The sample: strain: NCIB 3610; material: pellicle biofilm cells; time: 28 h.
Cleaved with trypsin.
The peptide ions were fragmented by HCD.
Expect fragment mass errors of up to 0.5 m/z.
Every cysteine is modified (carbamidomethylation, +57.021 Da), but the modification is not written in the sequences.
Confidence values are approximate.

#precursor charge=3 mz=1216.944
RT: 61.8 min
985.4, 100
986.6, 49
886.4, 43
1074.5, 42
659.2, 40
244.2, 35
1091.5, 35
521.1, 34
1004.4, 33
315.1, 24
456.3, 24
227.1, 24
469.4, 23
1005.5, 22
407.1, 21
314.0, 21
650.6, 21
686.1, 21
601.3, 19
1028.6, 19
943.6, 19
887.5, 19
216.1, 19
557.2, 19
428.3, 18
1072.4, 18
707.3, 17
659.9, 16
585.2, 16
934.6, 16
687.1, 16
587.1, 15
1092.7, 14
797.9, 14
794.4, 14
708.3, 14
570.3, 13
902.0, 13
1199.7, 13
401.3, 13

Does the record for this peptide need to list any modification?
No, nothing to report.

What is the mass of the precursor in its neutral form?
M = (m/z − 1.00728) × 3 = 3647.810 Da.

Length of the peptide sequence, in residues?
33 residues long.

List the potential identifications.
TALDRESIVSQVLDGDGEVAYIPESPLSWNYPK, 0.99

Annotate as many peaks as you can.
244.2 (y2); 407.1 (y3); 521.1 (y4); 707.3 (y5); 794.4 (y6); 1004.4 (y8); 1091.5 (y9); 659.2 (y11++); 557.2 (b5); 886.4 (b8); 985.4 (b9); 1072.4 (b10); 943.6 (b18++); 1028.6 (b20++); 227.1 (y2-NH3); 934.6 (b18-H2O++); 887.5 (b8 M+1); 1005.5 (y8 M+1); 1092.7 (y9 M+1)

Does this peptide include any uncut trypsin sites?
1, on the C-terminal side of R5.

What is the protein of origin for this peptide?
Oligopeptide-binding protein AppA (appA, P42061), residues 312 to 344.